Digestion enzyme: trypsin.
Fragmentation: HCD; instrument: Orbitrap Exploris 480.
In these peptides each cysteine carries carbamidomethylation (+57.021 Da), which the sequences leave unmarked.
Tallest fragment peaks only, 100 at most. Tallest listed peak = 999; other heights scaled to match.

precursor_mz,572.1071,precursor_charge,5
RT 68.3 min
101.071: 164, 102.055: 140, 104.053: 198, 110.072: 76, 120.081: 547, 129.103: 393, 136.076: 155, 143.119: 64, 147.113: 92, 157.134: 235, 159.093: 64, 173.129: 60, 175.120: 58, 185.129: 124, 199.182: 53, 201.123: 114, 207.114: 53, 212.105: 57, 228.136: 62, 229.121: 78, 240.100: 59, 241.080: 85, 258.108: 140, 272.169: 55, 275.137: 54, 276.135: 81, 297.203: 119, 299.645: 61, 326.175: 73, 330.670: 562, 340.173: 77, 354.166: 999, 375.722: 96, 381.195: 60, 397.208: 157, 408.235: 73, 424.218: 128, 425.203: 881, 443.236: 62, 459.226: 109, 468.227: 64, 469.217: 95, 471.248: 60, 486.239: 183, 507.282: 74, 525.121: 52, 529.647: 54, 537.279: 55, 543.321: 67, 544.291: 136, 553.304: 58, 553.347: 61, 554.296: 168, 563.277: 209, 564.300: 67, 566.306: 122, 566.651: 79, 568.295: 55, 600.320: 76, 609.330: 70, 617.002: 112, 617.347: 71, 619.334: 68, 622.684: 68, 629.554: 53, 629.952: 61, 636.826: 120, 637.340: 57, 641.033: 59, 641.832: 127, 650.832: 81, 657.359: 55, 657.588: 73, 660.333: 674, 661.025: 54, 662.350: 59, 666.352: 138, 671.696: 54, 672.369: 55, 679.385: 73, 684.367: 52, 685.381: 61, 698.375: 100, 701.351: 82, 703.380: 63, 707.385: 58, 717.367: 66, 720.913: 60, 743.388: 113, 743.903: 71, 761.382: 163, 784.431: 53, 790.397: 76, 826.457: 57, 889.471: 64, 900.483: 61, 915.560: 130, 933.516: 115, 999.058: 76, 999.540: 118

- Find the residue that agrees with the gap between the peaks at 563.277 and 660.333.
  A residue mass of 97.053, that of proline (P), matches the observed gap of 97.056.

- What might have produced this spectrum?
  1) ALNDHHVLLEGTLLKPNMVTPGSNSAK [0.99]

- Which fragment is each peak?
  147.113 -> y(1)+ | 563.277 -> y(6)+ | 660.333 -> y(7)+ | 330.670 -> y(7)++ | 761.382 -> y(8)+ | 381.195 -> y(8)++ | 553.304 -> y(16)+++ | 185.129 -> b(2)+ | 276.135 -> b(5)++ | 900.483 -> b(8)+ | 507.282 -> b(9)++ | 600.320 -> b(11)++ | 650.832 -> b(12)++ | 707.385 -> b(13)++ | 933.516 -> b(17)++ | 622.684 -> b(17)+++ | 666.352 -> b(18)+++ | 784.431 -> b(22)+++ | 129.103 -> y(1)-H2O+ | 201.123 -> y(2)-NH3+ | 641.832 -> b(12)-H2O++ | 698.375 -> b(13)-H2O++ | 157.134 -> a(2)+ | 102.055 -> E immonium | 104.053 -> M immonium | 110.072 -> H immonium

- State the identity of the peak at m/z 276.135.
  The ion b(5)++ accounts for m/z 276.135: the first 5 residues (ALNDH), charge 2+.

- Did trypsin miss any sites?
  Count: 0.

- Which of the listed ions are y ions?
  y1, y6, y7, y8 and y16.

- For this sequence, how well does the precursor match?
  The computed m/z is 572.1065; the error is therefore +1.0 ppm.